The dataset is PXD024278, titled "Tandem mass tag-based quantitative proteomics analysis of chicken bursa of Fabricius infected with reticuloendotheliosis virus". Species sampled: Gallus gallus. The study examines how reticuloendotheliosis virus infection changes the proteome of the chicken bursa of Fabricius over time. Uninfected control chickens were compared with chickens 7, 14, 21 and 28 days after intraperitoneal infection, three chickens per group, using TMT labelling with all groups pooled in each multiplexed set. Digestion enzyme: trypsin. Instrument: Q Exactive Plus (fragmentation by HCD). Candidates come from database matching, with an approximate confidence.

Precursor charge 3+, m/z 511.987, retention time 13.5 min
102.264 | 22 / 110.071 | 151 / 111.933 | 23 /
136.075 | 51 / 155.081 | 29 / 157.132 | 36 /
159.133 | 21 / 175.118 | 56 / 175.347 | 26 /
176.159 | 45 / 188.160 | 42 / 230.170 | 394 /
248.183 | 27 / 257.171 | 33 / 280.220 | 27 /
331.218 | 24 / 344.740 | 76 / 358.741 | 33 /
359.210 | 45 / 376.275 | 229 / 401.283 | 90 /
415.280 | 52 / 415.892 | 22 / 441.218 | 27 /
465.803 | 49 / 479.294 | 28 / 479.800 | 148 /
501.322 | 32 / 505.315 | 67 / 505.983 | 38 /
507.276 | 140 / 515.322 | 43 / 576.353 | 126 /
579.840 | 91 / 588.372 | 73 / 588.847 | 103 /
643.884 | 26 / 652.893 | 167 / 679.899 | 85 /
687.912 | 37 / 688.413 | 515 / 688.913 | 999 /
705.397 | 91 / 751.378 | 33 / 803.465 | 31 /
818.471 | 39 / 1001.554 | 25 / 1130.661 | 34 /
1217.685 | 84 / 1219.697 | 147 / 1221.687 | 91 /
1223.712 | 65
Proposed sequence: [TMT6plex]-EK[TMT6plex]IEAEK[TMT6plex]
Certainty: 99%
Alternative assignments: none
Mods: a TMT 6/10/11-plex tag on the N-terminus, a TMT 6/10/11-plex tag on K2 and a TMT 6/10/11-plex tag on K7 | Formula: C60[13C]12H123N12[15N]3O20 | Calculated monoisotopic mass: 1532.9382 Da | Protein: UV excision repair protein RAD23 (RAD23A, A0A8V0XK64) | Position in protein: 30-36 | Species: Gallus gallus | Neutral mass: 1532.939 Da | Residues the ladder does not order: none
Matched peaks:
102.264 | 22 ? / 110.071 | 151 ? / 111.933 | 23 ? /
136.075 | 51 ? / 155.081 | 29 ? / 157.132 | 36 ? /
159.133 | 21 ? / 175.118 | 56 ? / 175.347 | 26 ? /
176.159 | 45 ? / 188.160 | 42 ? / 230.170 | 394 tag ion /
248.183 | 27 ? / 257.171 | 33 ? / 280.220 | 27 ? /
331.218 | 24 a1 / 344.740 | 76 ? / 358.741 | 33 b2++ /
359.210 | 45 b1 / 376.275 | 229 y1 / 401.283 | 90 ? /
415.280 | 52 b3++ / 415.892 | 22 ? / 441.218 | 27 ? /
465.803 | 49 ? / 479.294 | 28 ? / 479.800 | 148 b4++ /
501.322 | 32 ? / 505.315 | 67 y2 / 505.983 | 38 p-H2O+++ /
507.276 | 140 ? / 515.322 | 43 b5++ / 576.353 | 126 y3 /
579.840 | 91 b6++ / 588.372 | 73 y6++ / 588.847 | 103 ? /
643.884 | 26 ? / 652.893 | 167 ? / 679.899 | 85 ? /
687.912 | 37 ? / 688.413 | 515 ? / 688.913 | 999 ? /
705.397 | 91 y4 / 751.378 | 33 ? / 803.465 | 31 ? /
818.471 | 39 y5 / 1001.554 | 25 ? / 1130.661 | 34 ? /
1217.685 | 84 ? / 1219.697 | 147 ? / 1221.687 | 91 ? /
1223.712 | 65 ?